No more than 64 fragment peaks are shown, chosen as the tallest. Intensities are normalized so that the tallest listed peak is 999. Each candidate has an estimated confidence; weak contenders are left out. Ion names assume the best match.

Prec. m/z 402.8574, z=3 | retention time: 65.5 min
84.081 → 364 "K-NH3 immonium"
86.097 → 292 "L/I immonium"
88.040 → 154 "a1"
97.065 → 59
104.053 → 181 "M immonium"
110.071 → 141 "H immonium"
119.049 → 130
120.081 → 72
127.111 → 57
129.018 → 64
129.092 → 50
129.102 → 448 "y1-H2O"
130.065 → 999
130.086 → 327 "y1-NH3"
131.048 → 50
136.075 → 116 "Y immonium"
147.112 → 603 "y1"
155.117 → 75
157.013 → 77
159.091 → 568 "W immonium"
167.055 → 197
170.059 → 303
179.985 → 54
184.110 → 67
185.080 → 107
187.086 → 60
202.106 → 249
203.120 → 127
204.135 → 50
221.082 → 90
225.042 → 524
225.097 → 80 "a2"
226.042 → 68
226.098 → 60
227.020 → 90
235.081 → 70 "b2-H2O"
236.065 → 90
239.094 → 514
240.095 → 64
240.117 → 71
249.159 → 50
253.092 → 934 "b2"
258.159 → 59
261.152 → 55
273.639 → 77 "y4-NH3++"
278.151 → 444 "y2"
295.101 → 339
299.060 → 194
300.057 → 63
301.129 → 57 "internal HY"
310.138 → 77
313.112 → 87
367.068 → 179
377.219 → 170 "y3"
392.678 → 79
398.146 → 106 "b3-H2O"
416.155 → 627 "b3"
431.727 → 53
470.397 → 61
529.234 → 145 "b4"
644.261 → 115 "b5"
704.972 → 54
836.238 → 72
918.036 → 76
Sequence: DHYLDWVMK, near certain
Mods: none | Precursor error: -2.9 ppm | Share of listed intensity explained: 50% | Cleavages seen: 7 of 8 | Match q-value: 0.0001 | Measured neutral mass: 1205.550 Da | Order taken from the database: D1-H2

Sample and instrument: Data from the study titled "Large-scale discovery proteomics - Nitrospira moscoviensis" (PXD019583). Organism(s): Nitrospira moscoviensis. Recorded for this sample: run type: fraction series; strain: M-1; genome: NZ_CP011801.1; material: cells; medium: NOB mineral salts medium with nitrite; setting: membrane bioreactor, steady state; extract: soluble protein fraction, high pH reversed-phase fractionated; fraction: high pH fraction 4. The digestion used trypsin. Acquisition instrument: Q Exactive.